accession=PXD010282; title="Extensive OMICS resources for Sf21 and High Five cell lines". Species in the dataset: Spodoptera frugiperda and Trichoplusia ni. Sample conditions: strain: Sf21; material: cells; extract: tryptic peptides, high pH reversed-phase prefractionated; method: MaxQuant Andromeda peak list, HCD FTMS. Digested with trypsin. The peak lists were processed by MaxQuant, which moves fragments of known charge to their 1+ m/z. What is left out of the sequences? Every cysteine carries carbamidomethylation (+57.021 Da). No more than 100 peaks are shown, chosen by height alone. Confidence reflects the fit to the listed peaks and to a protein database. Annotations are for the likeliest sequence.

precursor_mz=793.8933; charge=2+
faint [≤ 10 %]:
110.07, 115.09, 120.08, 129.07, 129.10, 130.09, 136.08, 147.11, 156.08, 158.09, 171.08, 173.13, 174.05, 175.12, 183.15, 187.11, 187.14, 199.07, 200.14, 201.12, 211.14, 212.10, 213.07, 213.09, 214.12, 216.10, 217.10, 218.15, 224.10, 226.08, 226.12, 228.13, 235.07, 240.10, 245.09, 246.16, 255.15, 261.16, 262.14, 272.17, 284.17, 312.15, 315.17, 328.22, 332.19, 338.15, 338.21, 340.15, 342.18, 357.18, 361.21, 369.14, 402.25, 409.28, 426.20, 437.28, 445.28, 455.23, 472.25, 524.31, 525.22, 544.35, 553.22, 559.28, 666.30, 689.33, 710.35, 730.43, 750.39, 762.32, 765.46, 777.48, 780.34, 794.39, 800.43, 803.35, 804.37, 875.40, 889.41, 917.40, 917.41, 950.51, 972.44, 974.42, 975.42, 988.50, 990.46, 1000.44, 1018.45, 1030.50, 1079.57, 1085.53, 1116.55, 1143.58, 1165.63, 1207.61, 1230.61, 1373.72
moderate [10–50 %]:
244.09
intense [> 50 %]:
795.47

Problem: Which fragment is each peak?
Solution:
ion	m/z
y1 +K	147.11
y2 +H	284.17
y5 +EFE	689.33
y8 +NLN	1030.50
y9 +I	1143.58
y10 +S	1230.61
b2 +NE	244.09
b3 +L	357.18
y1-H2O	129.10
y1-NH3	130.09
b2-H2O	226.08
b3-NH3	340.15
b4-H2O	426.20
a2	216.10
internal SIN	315.17
internal NLN	342.18
imm(H)	110.07
imm(F)	120.08
b2 isotope	245.09

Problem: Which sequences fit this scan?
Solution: NELSINLNEFEHK - 0.99

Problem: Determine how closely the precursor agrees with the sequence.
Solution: The theoretical value, m/z 793.8941, yields a relative error of -1.0 ppm.

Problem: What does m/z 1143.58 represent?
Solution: For m/z 1143.58, the assignment is y9: the last 9 residues (INLNEFEHK), charge 1+.

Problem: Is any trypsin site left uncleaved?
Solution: No missed sites.

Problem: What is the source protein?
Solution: SFRICE_027148 (SFRICE_027148, A0A2H1W678, Spodoptera frugiperda), residues 478 to 490.